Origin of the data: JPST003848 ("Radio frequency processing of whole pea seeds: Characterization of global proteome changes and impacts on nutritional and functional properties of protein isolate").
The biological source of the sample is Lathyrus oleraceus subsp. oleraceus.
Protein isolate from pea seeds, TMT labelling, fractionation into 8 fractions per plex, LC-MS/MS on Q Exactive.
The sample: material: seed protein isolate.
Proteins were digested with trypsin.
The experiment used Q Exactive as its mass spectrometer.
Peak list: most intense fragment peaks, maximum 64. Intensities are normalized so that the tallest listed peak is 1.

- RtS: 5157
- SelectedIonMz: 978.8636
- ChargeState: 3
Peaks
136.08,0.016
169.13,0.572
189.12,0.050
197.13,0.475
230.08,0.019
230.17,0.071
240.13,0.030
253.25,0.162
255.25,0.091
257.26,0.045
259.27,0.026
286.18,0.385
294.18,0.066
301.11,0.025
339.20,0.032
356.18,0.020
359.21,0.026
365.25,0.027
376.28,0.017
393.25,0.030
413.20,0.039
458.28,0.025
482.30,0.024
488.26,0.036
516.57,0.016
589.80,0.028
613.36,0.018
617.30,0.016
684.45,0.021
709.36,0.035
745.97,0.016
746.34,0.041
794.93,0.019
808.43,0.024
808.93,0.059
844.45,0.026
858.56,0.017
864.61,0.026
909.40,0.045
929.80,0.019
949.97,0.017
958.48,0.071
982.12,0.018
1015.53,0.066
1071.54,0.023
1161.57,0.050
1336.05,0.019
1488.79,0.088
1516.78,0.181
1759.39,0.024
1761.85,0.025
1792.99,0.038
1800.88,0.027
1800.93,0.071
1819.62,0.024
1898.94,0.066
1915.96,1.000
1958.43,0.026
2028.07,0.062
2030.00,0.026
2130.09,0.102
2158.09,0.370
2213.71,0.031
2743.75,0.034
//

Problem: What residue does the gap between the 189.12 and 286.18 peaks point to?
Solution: The gap amounts to 97.06; the matching residue is proline (P) at residue mass 97.05.

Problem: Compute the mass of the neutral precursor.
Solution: Multiplying (m/z − 1.00728) by 3 gives a neutral mass of 2933.569 Da.

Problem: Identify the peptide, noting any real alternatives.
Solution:
#1 [+229.1629]-EEEEYIRPAAVVANDIEVPVPVPVA (99%)

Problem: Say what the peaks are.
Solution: imm(Y) = 136.08, VP-CO internal = 169.13, y2 = 189.12, VP internal = 197.13, ND internal = 230.08, whole tag = 230.17, PAA internal = 240.13, y3 = 286.18, PVP internal = 294.18, AND internal = 301.11, PAAV internal = 339.20, b1 = 359.21, VPVP internal = 393.25, y5 = 482.30, b2 = 488.26, b7^2 = 589.80, b3 = 617.30, b10^2 = 709.36, b4 = 746.34, b12^2 = 808.43, b5 = 909.40, b15-NH3^2 = 949.97, b15^2 = 958.48, b7-NH3 = 1161.57, a11 = 1488.79, b11 = 1516.78, b14 = 1800.93, b15-NH3 = 1898.94, b15 = 1915.96, a17 = 2130.09, b17 = 2158.09

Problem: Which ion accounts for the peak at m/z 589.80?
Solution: You are looking at b7^2 at m/z 589.80, which corresponds to the first 7 residues (EEEEYIR), charge 2+.

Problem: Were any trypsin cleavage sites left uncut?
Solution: Missed cleavages: none.

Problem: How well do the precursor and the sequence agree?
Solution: Referenced to the computed m/z of 978.8602, the error is +3.4 ppm.

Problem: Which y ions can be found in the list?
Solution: y2, y3 and y5.